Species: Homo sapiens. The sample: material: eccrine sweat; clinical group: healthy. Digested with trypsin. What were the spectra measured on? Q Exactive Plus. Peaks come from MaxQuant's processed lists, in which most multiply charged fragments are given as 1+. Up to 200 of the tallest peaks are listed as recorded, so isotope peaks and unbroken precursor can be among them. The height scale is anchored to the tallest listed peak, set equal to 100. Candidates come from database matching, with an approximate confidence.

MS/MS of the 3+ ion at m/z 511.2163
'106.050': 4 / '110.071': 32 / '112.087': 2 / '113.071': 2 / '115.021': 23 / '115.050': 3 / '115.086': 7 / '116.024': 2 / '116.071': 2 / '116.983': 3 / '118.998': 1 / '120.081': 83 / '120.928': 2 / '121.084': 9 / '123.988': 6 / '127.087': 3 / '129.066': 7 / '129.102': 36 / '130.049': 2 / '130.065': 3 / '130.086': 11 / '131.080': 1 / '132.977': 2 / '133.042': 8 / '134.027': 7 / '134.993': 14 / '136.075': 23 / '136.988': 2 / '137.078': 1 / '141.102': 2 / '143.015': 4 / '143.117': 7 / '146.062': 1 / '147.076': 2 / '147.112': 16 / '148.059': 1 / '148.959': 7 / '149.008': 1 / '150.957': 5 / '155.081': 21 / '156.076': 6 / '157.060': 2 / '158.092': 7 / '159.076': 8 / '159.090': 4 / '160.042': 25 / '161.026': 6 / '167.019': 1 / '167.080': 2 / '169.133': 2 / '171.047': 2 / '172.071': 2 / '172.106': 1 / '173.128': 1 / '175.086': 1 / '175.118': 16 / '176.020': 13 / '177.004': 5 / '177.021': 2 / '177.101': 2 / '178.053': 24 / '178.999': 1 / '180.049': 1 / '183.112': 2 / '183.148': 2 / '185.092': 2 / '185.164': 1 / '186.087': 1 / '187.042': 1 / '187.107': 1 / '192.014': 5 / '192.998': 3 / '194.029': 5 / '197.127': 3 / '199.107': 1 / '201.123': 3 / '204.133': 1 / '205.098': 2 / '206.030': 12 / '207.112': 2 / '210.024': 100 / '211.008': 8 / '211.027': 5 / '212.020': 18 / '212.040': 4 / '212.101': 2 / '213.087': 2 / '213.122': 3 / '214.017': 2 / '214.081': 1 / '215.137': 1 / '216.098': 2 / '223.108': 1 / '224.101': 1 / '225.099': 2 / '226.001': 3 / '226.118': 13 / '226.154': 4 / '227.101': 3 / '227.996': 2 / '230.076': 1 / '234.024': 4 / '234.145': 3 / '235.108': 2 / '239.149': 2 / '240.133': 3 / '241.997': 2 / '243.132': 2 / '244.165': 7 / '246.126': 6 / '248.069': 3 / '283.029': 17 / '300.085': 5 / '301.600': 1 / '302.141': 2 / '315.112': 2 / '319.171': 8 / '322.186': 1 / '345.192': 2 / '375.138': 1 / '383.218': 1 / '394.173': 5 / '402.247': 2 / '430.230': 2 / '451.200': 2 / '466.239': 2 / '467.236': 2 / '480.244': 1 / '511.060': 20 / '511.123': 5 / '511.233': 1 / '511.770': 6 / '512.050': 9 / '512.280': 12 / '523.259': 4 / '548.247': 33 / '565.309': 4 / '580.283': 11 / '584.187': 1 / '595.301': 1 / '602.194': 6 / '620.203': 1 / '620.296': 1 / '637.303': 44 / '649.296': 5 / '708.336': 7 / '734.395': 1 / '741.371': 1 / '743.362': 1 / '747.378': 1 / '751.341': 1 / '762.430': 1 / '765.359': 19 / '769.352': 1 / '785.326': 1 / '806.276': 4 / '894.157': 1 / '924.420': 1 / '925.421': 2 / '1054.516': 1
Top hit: SC[+57.0215]GGGGGSFGAGGGFGSR [90%]
Modifications: carbamidomethylation on C2 | Theoretical neutral mass: 1530.6270 Da | Mass error: +0.1 ppm | Share of listed intensity explained: 26% | Cleavages seen: 10 of 17 | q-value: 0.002 | Taxon: Homo sapiens
Matched peaks:
imm. R-17	112.087
imm. F	120.081
imm. F+i	121.084
imm. C(cam)	133.042
y1-17	158.092
internal-GGG	172.071
y1	175.118
internal-GAG	186.087
b2	248.069
y3-17	302.141
y3	319.171
y4	466.239
y5	523.259
y13-18^2	548.247
y6	580.283
b8-18	602.194
b8	620.203
y7	637.303
y8	708.336
y9	765.359